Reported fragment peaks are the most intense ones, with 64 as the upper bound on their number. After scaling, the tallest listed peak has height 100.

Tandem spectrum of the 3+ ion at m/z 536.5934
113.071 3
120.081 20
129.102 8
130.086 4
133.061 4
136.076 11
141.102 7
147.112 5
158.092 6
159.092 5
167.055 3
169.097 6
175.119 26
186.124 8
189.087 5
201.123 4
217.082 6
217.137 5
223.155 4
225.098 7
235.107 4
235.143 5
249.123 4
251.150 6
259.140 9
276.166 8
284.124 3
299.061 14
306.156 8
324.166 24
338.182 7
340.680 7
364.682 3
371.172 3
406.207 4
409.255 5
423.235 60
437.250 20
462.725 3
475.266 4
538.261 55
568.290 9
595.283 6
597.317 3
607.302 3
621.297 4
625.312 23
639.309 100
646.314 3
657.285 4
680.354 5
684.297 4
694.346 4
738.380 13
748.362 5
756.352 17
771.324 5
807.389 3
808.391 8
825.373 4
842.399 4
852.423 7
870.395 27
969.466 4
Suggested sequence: VSHLMGMNVTDFTR
Probability: 99%
Not ruled out: n/a
Modifications: none
Calculated monoisotopic mass: 1606.7596 Da
Share of listed intensity explained: 76%
From protein: Myosin-9 (LOC127357124, A0A8C4IEE6)
Protein positions: 363-376
Organism: Dicentrarchus labrax
Precursor neutral mass: 1606.758 Da
Residues the ladder does not order: V1-H3
Interpreted peaks: y1 +R at 175.119; y2 +T at 276.166; y3 +F at 423.235; y4 +D at 538.261; y5 +T at 639.309; y6 +V at 738.380; y7 +N at 852.423; b3 +VSH at 324.166; b4 +L at 437.250; b5 +M at 568.290; b6 +G at 625.312; b7 +M at 756.352; b8 +N at 870.395; b9 +V at 969.466; y1-NH3 at 158.092; y2-NH3 at 259.140; y3-NH3 at 406.207; y5-H2O at 621.297; b2-H2O at 169.097; b3-H2O at 306.156; b6-H2O at 607.302; a4 at 409.255; a6 at 597.317; a8 at 842.399; internal-TD-CO at 189.087; internal-VT at 201.123; internal-TD at 217.082; internal-HL-CO at 223.155; internal-SH at 225.098; internal-FT at 249.123; internal-HL at 251.150; internal-SHL at 338.182; immonium F at 120.081

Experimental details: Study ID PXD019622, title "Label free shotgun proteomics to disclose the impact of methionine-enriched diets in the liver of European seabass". The biological source of the sample is Dicentrarchus labrax. The protease here was trypsin. The instrument used was Q Exactive.